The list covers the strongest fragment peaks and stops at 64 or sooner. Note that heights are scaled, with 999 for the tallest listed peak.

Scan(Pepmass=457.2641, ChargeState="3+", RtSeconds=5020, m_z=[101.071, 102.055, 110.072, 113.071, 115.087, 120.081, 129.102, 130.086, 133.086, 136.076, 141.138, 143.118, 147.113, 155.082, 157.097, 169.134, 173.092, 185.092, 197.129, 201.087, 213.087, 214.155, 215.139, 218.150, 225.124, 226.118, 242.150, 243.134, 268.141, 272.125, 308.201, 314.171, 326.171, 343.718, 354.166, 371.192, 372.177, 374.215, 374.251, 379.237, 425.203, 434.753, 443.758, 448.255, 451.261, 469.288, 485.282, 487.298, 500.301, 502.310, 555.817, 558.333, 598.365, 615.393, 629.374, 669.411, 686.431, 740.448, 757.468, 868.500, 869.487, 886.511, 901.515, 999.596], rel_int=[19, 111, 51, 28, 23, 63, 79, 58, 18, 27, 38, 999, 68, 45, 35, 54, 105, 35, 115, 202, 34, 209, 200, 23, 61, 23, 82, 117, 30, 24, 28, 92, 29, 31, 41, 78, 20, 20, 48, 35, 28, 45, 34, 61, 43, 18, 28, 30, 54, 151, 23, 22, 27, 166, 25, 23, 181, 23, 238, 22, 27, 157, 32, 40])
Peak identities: 147.113 (y1 +K), 218.150 (y2 +A), 374.251 (y3 +R), 502.310 (y4 +Q), 615.393 (y5 +L), 308.201 (y5²⁺), 686.431 (y6 +A), 343.718 (y6²⁺), 757.468 (y7 +A), 379.237 (y7²⁺), 886.511 (y8 +E), 443.758 (y8²⁺), 999.596 (y9 +L), 500.301 (y9²⁺), 242.150 (b2 +(cam)-LA), 371.192 (b3 +E), 129.102 (y1-H2O), 130.086 (y1-NH3), 485.282 (y4-NH3), 598.365 (y5-NH3), 740.448 (y7-NH3), 868.500 (y8-H2O), 869.487 (y8-NH3), 434.753 (y8-H2O²⁺), 555.817 (y10-H2O²⁺), 143.118 (a1), 214.155 (a2), 451.261 (prec-H2O³⁺), 173.092 (AE-CO internal), 201.087 (AE internal), 215.139 (EL-CO internal), 225.124 (EL-H2O internal), 243.134 (EL internal), 272.125 (EAA internal), 314.171 (AEL internal), 354.166 (ELE-H2O internal), 372.177 (ELE internal), 469.288 (ALQR internal), 101.071 (Q immonium), 102.055 (E immonium)
Candidates, best first:
#1 (cam)-LAELEAALQRAK [0.70]
#2 other [0.30]
Observed mass: 1368.770 Da

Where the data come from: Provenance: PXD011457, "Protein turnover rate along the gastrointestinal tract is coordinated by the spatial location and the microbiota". The sample derives from Mus musculus. The sample: fraction: SAX fraction pH 11. Digestion enzyme: trypsin. Fragmentation type: HCD.